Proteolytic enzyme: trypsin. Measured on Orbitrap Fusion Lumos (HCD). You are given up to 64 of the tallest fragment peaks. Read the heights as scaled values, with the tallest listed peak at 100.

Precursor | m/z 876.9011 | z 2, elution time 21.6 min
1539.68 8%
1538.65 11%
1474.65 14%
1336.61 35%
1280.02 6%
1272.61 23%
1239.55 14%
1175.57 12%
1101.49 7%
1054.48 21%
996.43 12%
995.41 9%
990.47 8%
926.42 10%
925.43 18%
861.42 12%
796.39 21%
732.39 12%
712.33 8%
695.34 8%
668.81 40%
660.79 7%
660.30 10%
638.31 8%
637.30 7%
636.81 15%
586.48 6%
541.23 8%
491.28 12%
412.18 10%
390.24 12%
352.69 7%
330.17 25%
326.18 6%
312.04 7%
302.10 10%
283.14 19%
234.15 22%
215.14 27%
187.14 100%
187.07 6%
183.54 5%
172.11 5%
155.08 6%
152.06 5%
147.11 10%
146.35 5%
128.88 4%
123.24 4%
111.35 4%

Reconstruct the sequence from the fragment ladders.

The precursor's neutral mass is 1751.788 Da, given m/z 876.9011 and charge 2+.

y ladder from the C-terminus, baseline water + proton = 19.018:
y1 147.11: +128.09 = K
y2 234.15: +87.04 = S
y(n) 390.24: +156.09 = maybe R, or G + V; order not shown
y(n) 491.28: +101.04 = T
y(n) 638.31: +147.03 = M(+15.99)
y(n) 695.34: +57.03 = G
y(n) 796.39: +101.05 = T
y(n) 925.43: +129.04 = E
y(n) 1054.48: +129.05 = E
y(n) 1239.55: +185.07 = maybe A + N, or G + Q; order not shown
y(n) 1336.61: +97.06 = P
y(n) 1538.65: +202.04 = maybe D + S; order not shown
Intact peptide (MH+) less the final y ion: 214.14 = maybe L/I + T; order not shown

We read the b series from the N-terminus, starting from a proton (1.007):
b2 215.14: +214.13 = maybe L/I + T; order not shown
b3 330.17: +115.03 = D

Given the precursor mass, the b ion at 330.17 and the y ion at 1336.61 break bonds that are 87.02 apart: S

Combined: <214.13>DSP<185.07>EETGM(ox)T<156.09>SK. These steps give only the mass of each gap.

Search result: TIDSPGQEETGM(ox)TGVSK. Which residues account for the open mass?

Gap 214.13 -> TI (214.132)
Gap 185.07 -> GQ (185.080)
Gap 156.09 -> GV (156.090)
Whole peptide: calculated 1751.788 Da, measured 1751.788.

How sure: 0.99
Fragment matches: y1 = 147.11 | y2 = 234.15 | y4 = 390.24 | y5 = 491.28 | y6 = 638.31 | y7 = 695.34 | y8 = 796.39 | y9 = 925.43 | y10 = 1054.48 | y12 = 1239.55 | y13 = 1336.61 | y13++ = 668.81 | y14++ = 712.33 | y15 = 1538.65 | b2 = 215.14 | b3 = 330.17 | y8-CH4SO = 732.39 | y10-CH4SO = 990.47 | y13-CH4SO = 1272.61 | y13-CH4SO++ = 636.81 | y13-NH3++ = 660.30 | a2 = 187.14 | int(PG) = 155.08 | int(PGQ) = 283.14 | int(PGQE) = 412.18 | int(PGQEE) = 541.23